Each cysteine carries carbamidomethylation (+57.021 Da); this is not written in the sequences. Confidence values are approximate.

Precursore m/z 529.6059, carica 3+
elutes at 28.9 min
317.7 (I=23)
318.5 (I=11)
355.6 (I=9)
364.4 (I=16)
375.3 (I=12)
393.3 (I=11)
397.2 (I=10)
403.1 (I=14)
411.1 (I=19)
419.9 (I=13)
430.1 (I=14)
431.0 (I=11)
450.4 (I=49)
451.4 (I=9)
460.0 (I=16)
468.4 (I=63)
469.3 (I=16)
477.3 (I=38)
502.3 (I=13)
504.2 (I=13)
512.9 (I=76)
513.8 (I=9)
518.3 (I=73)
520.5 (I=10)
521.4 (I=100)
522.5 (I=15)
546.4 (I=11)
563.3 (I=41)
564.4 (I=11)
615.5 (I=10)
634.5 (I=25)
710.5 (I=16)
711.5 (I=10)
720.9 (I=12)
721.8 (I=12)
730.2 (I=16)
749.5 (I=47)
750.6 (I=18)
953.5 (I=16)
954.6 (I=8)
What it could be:
1. QRYDFQDLAFRK 0.99
Modified residues: none | Calculated monoisotopic mass: 1585.8001 Da | Bonds covered: 7 of 11 | Species: Trypanosoma brucei | Measured neutral mass: 1585.796 Da | Order taken from the database: R2-D4, F10-K12
Peaks accounted for: y3 +FRK (450.4) | y4 +A (521.4) | y5 +L (634.5) | y6 +D (749.5) | y6^2+ (375.3) | y8^2+ +FQ (512.9) | y11^2+ +RYD (730.2) | b4 (563.3) | b5 +F (710.5) | b6^2+ +Q (419.9) | b7 +D (953.5) | b7^2+ (477.3) | b4-NH3 (546.4) | b7-H2O^2+ (468.4) | b11^2+ or y11-H2O^2+ (720.9) | y3 iso1 (451.4) | y4 iso1 (522.5) | b4 iso1 (564.4) | y6 iso1 (750.6) | b7 iso1 (954.6)

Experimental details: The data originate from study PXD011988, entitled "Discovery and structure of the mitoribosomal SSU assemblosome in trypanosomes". Origin (species): Trypanosoma brucei brucei TREU927. Recorded for this sample: strain: TREU927; material: affinity-purified mitoribosomal small subunit assembly intermediate. The digesting enzyme was trypsin. The measurements were made on LTQ Orbitrap Elite. Fragments were measured at unit resolution, so match them within 0.5 m/z.